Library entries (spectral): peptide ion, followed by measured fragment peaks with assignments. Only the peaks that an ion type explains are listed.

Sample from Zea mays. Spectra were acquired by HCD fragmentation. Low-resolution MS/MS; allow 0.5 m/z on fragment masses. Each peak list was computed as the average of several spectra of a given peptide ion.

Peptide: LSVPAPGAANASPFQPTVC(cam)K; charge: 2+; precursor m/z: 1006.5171
201.19|66 [b(2)]
282.22|157 [b(3)-H2O]
307.18|242 [y(2)]
604.42|651 [y(5)]
605.43|202 [y(5) isotope]
773.24|999 [y(15)++]
857.20|283 [y(17)++]
906.81|73 [y(18)++]
976.58|519 [y(8)]
977.59|260 [y(8) isotope]
1063.62|253 [y(9)]
1064.62|168 [y(9) isotope]
1134.66|118 [y(10)]
1135.61|80 [y(10) isotope]
1248.69|148 [y(11)]
1249.72|103 [y(11) isotope]
1319.72|148 [y(12)]
1320.70|75 [y(12) isotope]
1544.84|242 [y(15)]
1545.88|246 [y(15) isotope]
1712.95|76 [y(17)]
1713.99|79 [y(17) isotope]
Conf.: very strong

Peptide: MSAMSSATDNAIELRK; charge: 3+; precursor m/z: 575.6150
653.07|999 [y(12)++]
658.53|502 [y(5)]
659.52|122 [y(5) isotope]
729.59|323 [y(6)]
797.64|586 [y(15)++]
826.61|88 [y(7)-NH3]
843.61|550 [y(7)]
844.59|174 [y(7) isotope]
958.61|495 [y(8)]
959.60|161 [y(8) isotope]
1042.62|107 [y(9)-NH3]
1059.67|672 [y(9)]
1060.67|242 [y(9) isotope]
1130.70|331 [y(10)]
1131.72|130 [y(10) isotope]
1217.72|296 [y(11)]
1304.76|362 [y(12)]
1305.76|156 [y(12) isotope]
Conf.: very strong